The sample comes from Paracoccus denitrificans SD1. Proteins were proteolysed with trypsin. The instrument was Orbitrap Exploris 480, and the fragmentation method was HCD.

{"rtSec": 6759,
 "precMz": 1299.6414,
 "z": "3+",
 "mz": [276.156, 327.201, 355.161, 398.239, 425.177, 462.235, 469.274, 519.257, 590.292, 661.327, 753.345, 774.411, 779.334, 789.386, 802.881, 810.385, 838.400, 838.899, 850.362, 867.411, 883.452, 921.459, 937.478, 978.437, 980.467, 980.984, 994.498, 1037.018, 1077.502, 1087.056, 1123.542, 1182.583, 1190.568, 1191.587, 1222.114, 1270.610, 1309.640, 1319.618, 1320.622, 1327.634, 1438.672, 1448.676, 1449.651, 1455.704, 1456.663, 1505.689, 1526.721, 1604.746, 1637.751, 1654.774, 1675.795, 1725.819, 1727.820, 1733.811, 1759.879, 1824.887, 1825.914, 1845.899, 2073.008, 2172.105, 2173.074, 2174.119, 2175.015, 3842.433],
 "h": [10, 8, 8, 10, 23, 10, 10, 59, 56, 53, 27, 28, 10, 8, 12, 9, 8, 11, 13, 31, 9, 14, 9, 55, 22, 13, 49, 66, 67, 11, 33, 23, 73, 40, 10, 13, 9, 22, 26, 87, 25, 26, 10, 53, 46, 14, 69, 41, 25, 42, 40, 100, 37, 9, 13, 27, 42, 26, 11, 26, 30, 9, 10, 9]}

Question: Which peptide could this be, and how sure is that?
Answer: AHDTPEQAQVIEEGVAGLNLVAQAQGFEGYLAAGWEK
Assignment confidence: almost certain

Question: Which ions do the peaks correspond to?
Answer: y(2)+ +EK at 276.156 | y(3)+ +W at 462.235 | y(4)+ +G at 519.257 | y(5)+ +A at 590.292 | y(6)+ +A at 661.327 | y(7)+ +L at 774.411 | y(8)+ +Y at 937.478 | y(9)+ +G at 994.498 | y(10)+ +E at 1123.542 | y(11)+ +F at 1270.610 | y(12)+ +G at 1327.634 | y(13)+ +Q at 1455.704 | y(14)+ +A at 1526.721 | y(15)+ +Q at 1654.774 | y(16)+ +A at 1725.819 | y(17)+ +V at 1824.887 | b(4)+ at 425.177 | b(7)+ +PEQ at 779.334 | b(8)+ +A at 850.362 | b(9)+ +Q at 978.437 | b(10)+ +V at 1077.502 | b(11)+ +I at 1190.568 | b(12)+ +E at 1319.618 | b(13)+ +E at 1448.676 | b(14)+ +G at 1505.689 | b(14)++ at 753.345 | b(15)+ +V at 1604.746 | b(15)++ at 802.881 | b(16)+ +A at 1675.795 | b(16)++ at 838.400 | b(18)+ +GL at 1845.899 | b(19)++ +N at 980.467 | b(20)+ +L at 2073.008 | b(20)++ at 1037.018 | b(21)+ +V at 2172.105 | y(12)-H2O+ at 1309.640 | y(13)-NH3+ at 1438.672 | y(15)-NH3+ at 1637.751 | int(NLV) at 327.201 | int(PEQ) at 355.161 | int(GLNL) at 398.239 | b(16)++ isotope at 838.899 | b(12)+ isotope at 1320.622

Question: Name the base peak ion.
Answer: The peak at m/z 1725.819 is the ion y(16)+, which here means the last 16 residues (AQAQGFEGYLAAGWEK), charge 1+.

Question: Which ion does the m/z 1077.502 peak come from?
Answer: m/z 1077.502 corresponds to b(10)+, i.e. the first 10 residues (AHDTPEQAQV), charge 1+.